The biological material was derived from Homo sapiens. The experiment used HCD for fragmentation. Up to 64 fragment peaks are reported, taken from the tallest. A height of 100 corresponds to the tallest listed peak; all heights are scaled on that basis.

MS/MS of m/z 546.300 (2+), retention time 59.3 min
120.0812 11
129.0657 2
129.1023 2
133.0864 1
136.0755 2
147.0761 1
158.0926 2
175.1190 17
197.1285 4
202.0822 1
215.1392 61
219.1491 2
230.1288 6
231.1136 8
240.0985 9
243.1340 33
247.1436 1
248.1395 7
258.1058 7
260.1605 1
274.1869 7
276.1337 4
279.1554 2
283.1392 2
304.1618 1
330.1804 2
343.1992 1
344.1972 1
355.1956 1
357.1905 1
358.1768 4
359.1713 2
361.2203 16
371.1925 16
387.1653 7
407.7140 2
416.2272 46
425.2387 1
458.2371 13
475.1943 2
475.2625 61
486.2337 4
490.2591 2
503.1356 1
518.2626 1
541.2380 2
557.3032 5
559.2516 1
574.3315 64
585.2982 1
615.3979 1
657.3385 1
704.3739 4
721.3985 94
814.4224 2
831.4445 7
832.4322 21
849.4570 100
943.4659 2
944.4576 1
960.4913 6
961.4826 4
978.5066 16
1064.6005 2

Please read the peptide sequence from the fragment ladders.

Precursor at m/z 546.300 and 2+, hence neutral mass 1090.585 Da.

y series read C-terminus first; origin at water plus a proton (19.018):
y1 175.1190: +156.1012 = R
y2 274.1869: +99.0679 = V
y3 361.2203: +87.0334 = S
y4 475.2625: +114.0422 = N
y5 574.3315: +99.0690 = V
y6 721.3985: +147.0670 = F
y7 849.4570: +128.0585 = Q
y8 978.5066: +129.0496 = E
Delta (MH+ - last y): 113.09 = L/I

b ladder, starting at 1.007 for a proton, read from the N-terminus:
b2 243.1340: +242.1267 = a gap that may be E + L/I, or K + N (this step gives no order)
b3 371.1925: +128.0585 = Q
b4 518.2626: +147.0701 = F

Peptide: LEQFVNSVR | calculated mass: 1090.577 Da. The mass differences alone cannot distinguish L from I.

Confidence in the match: 90%
Matched peaks:
120.0812  imm F
158.0926  y1-NH3
175.1190  y1
202.0822  NS internal
215.1392  a2
219.1491  FV-CO internal
243.1340  b2
247.1436  FV internal
248.1395  QF-CO internal
274.1869  y2
276.1337  QF internal
279.1554  y5-NH3(2+)
343.1992  a3
344.1972  y3-NH3
361.2203  y3
371.1925  b3
416.2272  y7-H2O(2+)
458.2371  y4-NH3
475.2625  y4
518.2626  b4
557.3032  y5-NH3
574.3315  y5
704.3739  y6-NH3
721.3985  y6
831.4445  y7-H2O
832.4322  y7-NH3
849.4570  y7
960.4913  y8-H2O
961.4826  y8-NH3
978.5066  y8